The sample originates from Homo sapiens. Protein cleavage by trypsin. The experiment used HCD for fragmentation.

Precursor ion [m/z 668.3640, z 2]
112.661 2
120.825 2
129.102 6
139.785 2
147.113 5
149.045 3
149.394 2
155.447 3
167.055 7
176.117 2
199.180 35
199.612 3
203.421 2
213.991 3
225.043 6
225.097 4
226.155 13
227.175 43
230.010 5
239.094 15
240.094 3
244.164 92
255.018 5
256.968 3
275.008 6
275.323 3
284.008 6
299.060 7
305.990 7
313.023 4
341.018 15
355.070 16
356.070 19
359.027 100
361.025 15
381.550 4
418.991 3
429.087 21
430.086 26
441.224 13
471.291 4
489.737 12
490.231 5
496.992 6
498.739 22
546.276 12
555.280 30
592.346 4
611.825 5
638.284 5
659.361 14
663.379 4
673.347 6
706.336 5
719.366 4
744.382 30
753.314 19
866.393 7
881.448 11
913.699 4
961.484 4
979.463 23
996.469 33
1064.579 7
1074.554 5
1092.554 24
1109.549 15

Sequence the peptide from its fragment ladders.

The precursor at m/z 668.3640, charge 2+, has a neutral mass of 1334.713 Da.

Stepping through the y ions from the C-terminus, beginning from water plus a proton (19.018):
y1 147.113: +128.095 = K
y2 244.164: +97.051 = P
y4 471.291: +227.127 = a gap that could be A + R, or L/I + N, or Q + V
y6 673.347: +202.056 = a gap that could be D + S
y7 744.382: +71.035 = A
y8 881.448: +137.066 = H
y9 996.469: +115.021 = tentatively D
y10 1109.549: +113.080 = L/I
Delta (MH+ - last y): 226.17 = tentatively L/I + L/I

b series from the N-terminal end, starting value H+ (1.007):
b2 227.175: +226.168 = tentatively L/I + L/I
b 592.346: +365.171 = residues not identified by this step
b 663.379: +71.033 = A
b 1092.554: +429.175 = residues not identified by this step
Going from the last b ion to the whole peptide (MH+ minus water): 225.16 = a gap that could be K + P

Combined: [226.168]L[115.021]HA[202.056][227.127]PK. These steps give only the mass of each gap. I and L are not distinguished.

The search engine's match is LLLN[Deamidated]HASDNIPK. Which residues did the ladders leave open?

226.168 Da is LL, whose residues add up to 226.168.
115.021 Da is N[Deamidated], whose residues add up to 115.027.
202.056 Da is SD, whose residues add up to 202.059.
227.127 Da is NI, whose residues add up to 227.127.
Whole peptide: calculated 1334.719 Da, measured 1334.713.

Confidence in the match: 99%
Labelled peaks: y1-18 (129.10); y1 (147.11); a2 (199.18); y2-18 (226.16); b2 (227.18); y2 (244.16); y8^2 (441.22); y4 (471.29); y9-18^2 (489.74); y9-17^2 (490.23); y9^2 (498.74); y10-18^2 (546.28); y10^2 (555.28); b5 (592.35); y11^2 (611.83); precursor-18^2 (659.36); b6 (663.38); y6 (673.35); y7 (744.38); y8 (881.45); y9 (996.47); b10-18 (1074.55); b10 (1092.55); y10 (1109.55)